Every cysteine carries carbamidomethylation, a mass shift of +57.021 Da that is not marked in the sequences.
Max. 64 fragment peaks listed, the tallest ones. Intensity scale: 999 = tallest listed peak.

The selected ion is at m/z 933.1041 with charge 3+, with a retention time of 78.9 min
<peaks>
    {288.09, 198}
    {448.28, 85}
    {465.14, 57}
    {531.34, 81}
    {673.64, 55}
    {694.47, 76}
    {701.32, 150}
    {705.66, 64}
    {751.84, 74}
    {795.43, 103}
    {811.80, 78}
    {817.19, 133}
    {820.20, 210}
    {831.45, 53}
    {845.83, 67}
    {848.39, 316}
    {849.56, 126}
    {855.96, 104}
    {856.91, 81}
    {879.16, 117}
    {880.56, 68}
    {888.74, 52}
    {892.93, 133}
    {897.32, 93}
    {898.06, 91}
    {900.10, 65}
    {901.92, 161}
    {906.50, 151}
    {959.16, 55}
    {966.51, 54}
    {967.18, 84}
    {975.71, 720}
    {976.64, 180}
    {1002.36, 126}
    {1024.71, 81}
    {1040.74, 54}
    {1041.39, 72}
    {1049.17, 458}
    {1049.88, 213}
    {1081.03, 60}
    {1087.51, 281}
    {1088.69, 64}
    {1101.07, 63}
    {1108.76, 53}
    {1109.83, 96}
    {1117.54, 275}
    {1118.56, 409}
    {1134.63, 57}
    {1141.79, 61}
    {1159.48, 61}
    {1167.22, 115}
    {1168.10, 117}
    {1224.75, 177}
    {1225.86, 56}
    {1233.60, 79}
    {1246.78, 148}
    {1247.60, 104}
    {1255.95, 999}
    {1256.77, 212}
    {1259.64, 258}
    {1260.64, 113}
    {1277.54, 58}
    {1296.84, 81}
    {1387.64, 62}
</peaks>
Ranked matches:
* WYDVHFPTLHNKGDYETYQDIR (prob. 99%)
PTMs: none
Formula: C129H177N33O38
Calculated mass: 2796.2932 Da
Matched intensity: 60%
Bonds covered: 13 of 21
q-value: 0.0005
Protein match: VWFD domain-containing protein (MUC5ACL, A0A8V0ZTK4)
Protein positions: 1478-1499
Order not shown by the fragments: W1-Y2, P7-L9, G13-D14, Y15-E16, T17-Y18, Q19-D20, I21-R22
Ion assignments: 288.09 [y2], 465.14 [b3], 531.34 [y4], 701.32 [b5], 751.84 [y12++], 795.43 [y6], 820.20 [y13++], 848.39 [b6], 849.56 [b6 isotope], 855.96 [b14++], 906.50 [y7-H2O], 966.51 [y16-H2O++], 975.71 [y16++], 1002.36 [b16++], 1049.17 [y17++], 1087.51 [y8], 1088.69 [y8 isotope], 1117.54 [y18++], 1159.48 [b9], 1167.22 [y19++], 1224.75 [y20++], 1246.78 [b20-H2O++], 1255.95 [b20++], 1259.64 [y10], 1260.64 [y10 isotope], 1387.64 [y11]

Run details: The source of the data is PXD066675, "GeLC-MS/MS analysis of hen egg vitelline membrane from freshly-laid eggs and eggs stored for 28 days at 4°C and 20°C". The origin of the sample is Gallus gallus. Sample conditions: strain: Lohmann Tradition laying hens; material: egg vitelline membrane; time: 28 days storage; treatment: storage at 4 °C. The protein sample was treated with trypsin for digestion. Note that the instrument was LTQ Orbitrap Velos. Fragments were measured at unit resolution, so match them within 0.5 m/z.